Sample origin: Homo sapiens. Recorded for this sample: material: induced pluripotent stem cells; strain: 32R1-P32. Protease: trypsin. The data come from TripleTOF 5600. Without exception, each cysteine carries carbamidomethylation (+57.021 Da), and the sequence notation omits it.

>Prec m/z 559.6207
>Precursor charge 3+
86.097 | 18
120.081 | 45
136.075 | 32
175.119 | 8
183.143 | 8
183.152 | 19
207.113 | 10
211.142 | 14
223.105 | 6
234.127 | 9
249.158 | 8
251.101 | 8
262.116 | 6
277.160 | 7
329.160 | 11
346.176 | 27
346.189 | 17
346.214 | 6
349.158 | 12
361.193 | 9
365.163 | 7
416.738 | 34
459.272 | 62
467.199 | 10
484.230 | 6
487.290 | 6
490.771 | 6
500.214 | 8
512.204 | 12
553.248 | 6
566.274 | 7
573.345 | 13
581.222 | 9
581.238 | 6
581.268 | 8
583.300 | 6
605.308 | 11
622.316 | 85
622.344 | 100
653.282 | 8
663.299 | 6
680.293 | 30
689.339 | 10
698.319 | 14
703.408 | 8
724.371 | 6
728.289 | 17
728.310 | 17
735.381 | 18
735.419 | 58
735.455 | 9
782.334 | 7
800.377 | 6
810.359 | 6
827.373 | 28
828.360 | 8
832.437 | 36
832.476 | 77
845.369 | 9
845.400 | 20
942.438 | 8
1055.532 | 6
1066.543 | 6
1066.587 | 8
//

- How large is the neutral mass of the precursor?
  From (m/z − 1.00728) × 3 we get 1675.840 Da.

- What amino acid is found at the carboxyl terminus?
  Arginine (R)

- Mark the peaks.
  [(86.10, "imm. L/I"), (120.08, "imm. F"), (136.08, "imm. Y"), (175.12, "y1"), (223.11, "a2"), (251.10, "b2"), (329.16, "y3-NH3"), (346.19, "y3"), (416.74, "y7^2+"), (459.27, "y4"), (605.31, "y5-NH3"), (622.34, "y5"), (680.29, "b6-H2O"), (698.32, "b6"), (735.42, "y6"), (827.37, "b7-H2O"), (828.36, "b7-NH3"), (832.48, "y7"), (845.37, "b7"), (942.44, "b8"), (1055.53, "b9"), (1066.59, "y9")]

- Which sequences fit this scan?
    YSNFVSFPLYLNGR, probability 0.99

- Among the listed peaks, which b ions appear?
  b2, b6, b7, b8 and b9.

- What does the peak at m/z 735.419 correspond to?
  The m/z 735.419 peak is y6, meaning the last 6 residues (LYLNGR), charge 1+.

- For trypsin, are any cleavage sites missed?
  It has none.